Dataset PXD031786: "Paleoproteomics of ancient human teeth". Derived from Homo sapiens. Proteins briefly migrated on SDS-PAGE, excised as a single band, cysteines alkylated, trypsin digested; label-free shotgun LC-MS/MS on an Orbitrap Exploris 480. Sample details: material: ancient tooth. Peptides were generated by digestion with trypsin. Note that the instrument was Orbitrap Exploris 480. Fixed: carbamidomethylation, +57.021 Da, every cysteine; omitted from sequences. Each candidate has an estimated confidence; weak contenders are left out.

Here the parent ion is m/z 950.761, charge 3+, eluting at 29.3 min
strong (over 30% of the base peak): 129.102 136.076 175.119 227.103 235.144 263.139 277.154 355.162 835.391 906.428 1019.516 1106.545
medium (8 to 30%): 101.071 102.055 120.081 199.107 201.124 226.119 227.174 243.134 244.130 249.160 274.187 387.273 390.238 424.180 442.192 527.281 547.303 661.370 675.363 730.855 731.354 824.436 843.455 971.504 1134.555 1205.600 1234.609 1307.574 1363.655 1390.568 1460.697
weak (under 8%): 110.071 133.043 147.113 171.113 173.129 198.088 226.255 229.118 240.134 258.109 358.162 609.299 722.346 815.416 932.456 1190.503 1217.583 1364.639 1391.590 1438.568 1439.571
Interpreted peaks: 175.119 [y1], 274.187 [y2], 387.273 [y3], 547.303 [y4], 675.363 [y5], 835.391 [y6], 906.428 [y7], 1019.516 [y8], 1106.545 [y9], 1234.609 [y10], 1363.655 [y11], 1460.697 [y12], 730.855 [y12++], 277.154 [b2], 390.238 [b3], 1190.503 [b9], 1390.568 [b11], 1217.583 [y10-NH3], 609.299 [y10-NH3++], 722.346 [y12-NH3++], 249.160 [a2], 173.129 [internal-SL-CO], 199.107 [internal-EP-CO], 201.124 [internal-SL], 227.103 [internal-EP], 227.174 [internal-LL], 258.109 [internal-EQ], 355.162 [internal-PEQ], 442.192 [internal-PEQS], 101.071 [immonium Q], 102.055 [immonium E], 120.081 [immonium F], 133.043 [immonium C(cam)], 136.076 [immonium Y], 731.354 [y12++ M+1]
Candidate peptides:
- YLLFCM(diox)ENSAEPEQSLACQCLVR	85%
PTMs: dioxidation on M6
Theoretical neutral mass: 2849.2493 Da
Intensity explained: 71%
Backbone bonds with an ion: 15 of 22
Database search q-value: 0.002
Precursor neutral mass: 2849.261 Da